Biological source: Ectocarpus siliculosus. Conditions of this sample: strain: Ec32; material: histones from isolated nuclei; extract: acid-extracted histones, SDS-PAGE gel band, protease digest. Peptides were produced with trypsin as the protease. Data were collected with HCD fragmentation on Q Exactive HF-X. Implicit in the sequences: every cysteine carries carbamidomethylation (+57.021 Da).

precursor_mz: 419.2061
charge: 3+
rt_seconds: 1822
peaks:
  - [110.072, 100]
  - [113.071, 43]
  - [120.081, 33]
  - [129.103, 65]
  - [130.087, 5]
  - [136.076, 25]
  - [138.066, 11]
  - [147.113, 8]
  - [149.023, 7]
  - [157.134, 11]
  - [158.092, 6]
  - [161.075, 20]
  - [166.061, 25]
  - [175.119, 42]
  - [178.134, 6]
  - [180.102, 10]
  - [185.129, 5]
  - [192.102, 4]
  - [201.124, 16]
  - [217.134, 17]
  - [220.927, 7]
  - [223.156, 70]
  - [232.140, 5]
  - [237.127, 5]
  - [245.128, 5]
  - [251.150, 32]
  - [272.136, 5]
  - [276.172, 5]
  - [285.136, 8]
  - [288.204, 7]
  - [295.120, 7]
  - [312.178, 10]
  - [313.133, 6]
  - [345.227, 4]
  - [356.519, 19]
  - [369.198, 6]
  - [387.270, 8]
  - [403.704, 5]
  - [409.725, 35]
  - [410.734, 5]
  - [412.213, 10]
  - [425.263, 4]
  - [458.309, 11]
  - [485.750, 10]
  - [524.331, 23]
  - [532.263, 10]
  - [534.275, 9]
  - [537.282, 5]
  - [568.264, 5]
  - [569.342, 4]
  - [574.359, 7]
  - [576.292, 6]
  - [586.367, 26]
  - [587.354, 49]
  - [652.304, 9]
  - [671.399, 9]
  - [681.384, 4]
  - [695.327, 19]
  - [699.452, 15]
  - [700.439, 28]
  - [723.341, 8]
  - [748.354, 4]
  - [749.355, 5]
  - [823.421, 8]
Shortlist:
* GMPFKYYHGR (99%)
PTMs: none
Error: -0.3 ppm
Explained intensity: 33%
Bonds covered: 8 of 9
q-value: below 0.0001
Protein: 60S ribosomal protein L21 (Esi_0015_0162, D8LFN3)
Residues: 51-60
Organism: Ectocarpus siliculosus
Neutral mass: 1254.596 Da
Residues whose order the peaks leave open: G1-M2
Fragment matches:
110.072: imm. H
120.081: imm. F
136.076: imm. Y
158.092: y1-NH3
161.075: a2
175.119: y1
232.140: y2
272.136: b5-H2O++
356.519: y8+++
369.198: y3
403.704: y6-NH3++
412.213: y6++
485.750: y7++
532.263: y4
534.275: y8++
695.327: y5
823.421: y6